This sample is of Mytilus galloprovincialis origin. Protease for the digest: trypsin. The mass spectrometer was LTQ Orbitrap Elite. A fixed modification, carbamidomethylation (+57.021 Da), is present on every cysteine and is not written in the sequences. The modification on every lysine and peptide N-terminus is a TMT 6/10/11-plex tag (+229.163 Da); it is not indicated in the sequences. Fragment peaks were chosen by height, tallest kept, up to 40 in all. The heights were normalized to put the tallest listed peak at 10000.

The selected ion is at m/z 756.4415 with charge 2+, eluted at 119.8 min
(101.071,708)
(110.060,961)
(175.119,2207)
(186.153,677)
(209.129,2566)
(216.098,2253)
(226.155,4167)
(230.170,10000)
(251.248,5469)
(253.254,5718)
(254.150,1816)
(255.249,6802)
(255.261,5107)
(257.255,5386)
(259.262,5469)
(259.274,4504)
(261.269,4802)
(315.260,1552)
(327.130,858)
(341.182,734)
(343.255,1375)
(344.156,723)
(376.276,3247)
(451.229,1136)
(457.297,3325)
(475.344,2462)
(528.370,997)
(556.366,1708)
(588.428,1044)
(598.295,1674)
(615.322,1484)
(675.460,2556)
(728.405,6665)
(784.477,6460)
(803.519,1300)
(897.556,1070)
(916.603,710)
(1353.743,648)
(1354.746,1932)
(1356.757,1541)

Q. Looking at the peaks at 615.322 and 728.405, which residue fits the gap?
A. The residue matching the gap of 113.083 is leucine or isoleucine (L/I), residue mass 113.084.

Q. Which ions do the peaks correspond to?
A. 175.119 -> y(1)+ +R, 615.322 -> y(5)+, 728.405 -> y(6)+ +L, 343.255 -> b(1)+ +L, 457.297 -> b(2)+ +N, 556.366 -> b(3)+ +V, 784.477 -> b(5)+ +ID, 897.556 -> b(6)+ +L, 598.295 -> y(5)-NH3+, 315.260 -> a(1)+, 528.370 -> a(3)+, 344.156 -> internal QSQ, 101.071 -> Imm-Q, 230.170 -> cleaved tag

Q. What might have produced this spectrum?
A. LNVIDLPQSQR (confidence 99%)

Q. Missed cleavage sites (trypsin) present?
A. Count: 0.

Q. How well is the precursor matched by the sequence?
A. The calculated m/z is 756.4408, so the error is +0.9 ppm.

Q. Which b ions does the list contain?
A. b1, b2, b3, b5 and b6.